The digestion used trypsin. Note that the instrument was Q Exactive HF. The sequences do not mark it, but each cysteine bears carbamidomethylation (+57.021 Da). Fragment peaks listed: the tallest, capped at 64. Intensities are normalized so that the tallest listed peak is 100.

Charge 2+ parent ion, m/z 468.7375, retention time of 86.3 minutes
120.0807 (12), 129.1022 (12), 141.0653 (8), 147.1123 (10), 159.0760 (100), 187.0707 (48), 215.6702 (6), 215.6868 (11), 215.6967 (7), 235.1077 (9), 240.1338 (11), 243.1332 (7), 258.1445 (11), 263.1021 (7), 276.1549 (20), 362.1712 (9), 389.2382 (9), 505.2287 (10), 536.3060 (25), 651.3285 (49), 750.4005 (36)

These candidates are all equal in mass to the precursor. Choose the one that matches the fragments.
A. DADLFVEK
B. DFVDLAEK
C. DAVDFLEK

C.

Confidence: 99%
Peak annotations: 159.0760: a2, 651.3285: y5, 187.0707: b2, 750.4005: y6, 536.3060: y4, 276.1549: y2, 129.1022: y1-H2O, 120.0807: immonium F, 258.1445: a3, 505.2287: DFLE internal, 147.1123: y1, 362.1712: VDF internal, 389.2382: y3, 235.1077: DF-CO internal, 243.1332: LE internal, 263.1021: DF internal